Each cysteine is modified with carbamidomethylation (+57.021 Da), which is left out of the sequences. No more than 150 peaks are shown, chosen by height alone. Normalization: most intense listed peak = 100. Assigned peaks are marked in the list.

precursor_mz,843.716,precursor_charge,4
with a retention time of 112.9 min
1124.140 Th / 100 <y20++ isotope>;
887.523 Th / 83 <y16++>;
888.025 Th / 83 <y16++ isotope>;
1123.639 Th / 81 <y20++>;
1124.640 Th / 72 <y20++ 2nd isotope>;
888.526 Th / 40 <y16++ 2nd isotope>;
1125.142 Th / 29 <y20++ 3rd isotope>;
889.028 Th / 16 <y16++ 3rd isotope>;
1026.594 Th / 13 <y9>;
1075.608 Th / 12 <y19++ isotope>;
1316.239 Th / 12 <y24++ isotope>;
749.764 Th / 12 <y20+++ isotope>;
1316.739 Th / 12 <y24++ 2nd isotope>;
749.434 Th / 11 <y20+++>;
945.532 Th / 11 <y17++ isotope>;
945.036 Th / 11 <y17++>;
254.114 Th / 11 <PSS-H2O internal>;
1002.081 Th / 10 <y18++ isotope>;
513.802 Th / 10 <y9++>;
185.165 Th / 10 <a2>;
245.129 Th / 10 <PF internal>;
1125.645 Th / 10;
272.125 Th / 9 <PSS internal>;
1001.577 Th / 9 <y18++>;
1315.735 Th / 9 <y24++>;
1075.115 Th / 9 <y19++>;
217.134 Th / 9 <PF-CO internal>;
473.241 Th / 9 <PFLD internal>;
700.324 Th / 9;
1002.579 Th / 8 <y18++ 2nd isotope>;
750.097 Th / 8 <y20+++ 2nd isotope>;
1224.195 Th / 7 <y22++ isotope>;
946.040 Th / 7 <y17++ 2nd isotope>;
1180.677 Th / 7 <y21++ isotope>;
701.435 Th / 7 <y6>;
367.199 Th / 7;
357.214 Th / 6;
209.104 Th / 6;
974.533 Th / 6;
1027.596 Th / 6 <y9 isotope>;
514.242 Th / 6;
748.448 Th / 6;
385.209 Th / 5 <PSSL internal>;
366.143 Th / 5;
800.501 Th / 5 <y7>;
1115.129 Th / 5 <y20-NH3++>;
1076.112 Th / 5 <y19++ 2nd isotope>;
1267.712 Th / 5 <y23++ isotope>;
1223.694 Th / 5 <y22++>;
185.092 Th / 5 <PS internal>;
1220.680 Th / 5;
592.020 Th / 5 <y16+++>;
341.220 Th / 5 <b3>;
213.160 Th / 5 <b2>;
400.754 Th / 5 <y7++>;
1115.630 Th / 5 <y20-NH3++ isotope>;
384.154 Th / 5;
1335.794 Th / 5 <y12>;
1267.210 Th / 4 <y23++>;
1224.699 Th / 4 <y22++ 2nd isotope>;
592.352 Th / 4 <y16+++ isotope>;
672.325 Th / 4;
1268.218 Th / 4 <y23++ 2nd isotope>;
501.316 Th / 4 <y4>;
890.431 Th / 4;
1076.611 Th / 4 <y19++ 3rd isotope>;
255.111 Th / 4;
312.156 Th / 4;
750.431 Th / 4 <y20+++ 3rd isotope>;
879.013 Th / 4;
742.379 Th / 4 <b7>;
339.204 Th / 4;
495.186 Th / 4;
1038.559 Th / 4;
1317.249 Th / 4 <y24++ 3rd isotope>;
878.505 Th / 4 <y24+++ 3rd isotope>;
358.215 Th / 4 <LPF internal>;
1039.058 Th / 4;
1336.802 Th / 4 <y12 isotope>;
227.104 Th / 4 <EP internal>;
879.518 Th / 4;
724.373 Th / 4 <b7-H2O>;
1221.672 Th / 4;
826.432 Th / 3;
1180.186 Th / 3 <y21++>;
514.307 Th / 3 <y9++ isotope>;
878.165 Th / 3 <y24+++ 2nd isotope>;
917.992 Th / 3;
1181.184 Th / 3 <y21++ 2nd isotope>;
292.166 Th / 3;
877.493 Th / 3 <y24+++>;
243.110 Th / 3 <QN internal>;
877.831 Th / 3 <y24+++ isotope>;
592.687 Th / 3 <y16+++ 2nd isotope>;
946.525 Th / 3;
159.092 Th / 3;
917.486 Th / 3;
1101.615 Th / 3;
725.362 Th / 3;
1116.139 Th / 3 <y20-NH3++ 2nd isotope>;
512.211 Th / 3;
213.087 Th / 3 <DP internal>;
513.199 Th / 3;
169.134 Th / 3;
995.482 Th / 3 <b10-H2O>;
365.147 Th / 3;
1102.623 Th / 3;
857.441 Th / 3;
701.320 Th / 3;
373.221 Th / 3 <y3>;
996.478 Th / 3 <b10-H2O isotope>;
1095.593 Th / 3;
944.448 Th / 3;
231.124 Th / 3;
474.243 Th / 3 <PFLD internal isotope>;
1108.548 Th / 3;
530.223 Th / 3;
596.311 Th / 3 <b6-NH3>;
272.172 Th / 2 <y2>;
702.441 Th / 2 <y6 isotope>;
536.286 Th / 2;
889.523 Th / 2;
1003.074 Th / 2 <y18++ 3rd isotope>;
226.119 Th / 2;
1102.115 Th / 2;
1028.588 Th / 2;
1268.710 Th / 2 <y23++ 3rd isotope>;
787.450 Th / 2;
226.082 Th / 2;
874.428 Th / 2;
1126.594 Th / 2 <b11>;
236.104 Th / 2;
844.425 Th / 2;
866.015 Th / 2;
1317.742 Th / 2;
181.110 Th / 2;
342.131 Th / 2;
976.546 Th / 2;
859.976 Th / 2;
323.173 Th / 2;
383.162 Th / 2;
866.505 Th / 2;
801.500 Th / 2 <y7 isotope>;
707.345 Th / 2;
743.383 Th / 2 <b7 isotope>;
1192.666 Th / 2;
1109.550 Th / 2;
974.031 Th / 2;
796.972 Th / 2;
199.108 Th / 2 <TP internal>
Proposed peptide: LVQNGTEPSSLPFLDPNARPLVPEVSIKTPR, confident, 99%
Formula: C151H247N41O46
Calculated monoisotopic mass: 3370.8249 Da
Explained intensity: 81%
Backbone bonds with an ion: 18 of 30
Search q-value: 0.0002
Source protein: Multifunctional protein CAD (CAD, P27708)
Location: 138-168
Organism: Homo sapiens
Measured neutral mass: 3370.835 Da
Order taken from the database: L1-V2, N4-E7, P16-R19, P20-V22, P23-E24, S26-I27, P30-R31

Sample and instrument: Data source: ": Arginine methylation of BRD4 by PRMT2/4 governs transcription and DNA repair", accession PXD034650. Sample organism: Homo sapiens. Recorded for this sample: strain: HEK293T; material: Myc-BRD4 immunoprecipitate gel band; genotype: overexpression of Myc-BRD4. Proteins were digested with trypsin. The peptide ions were fragmented by HCD; the mass spectrometer was Orbitrap Fusion Lumos.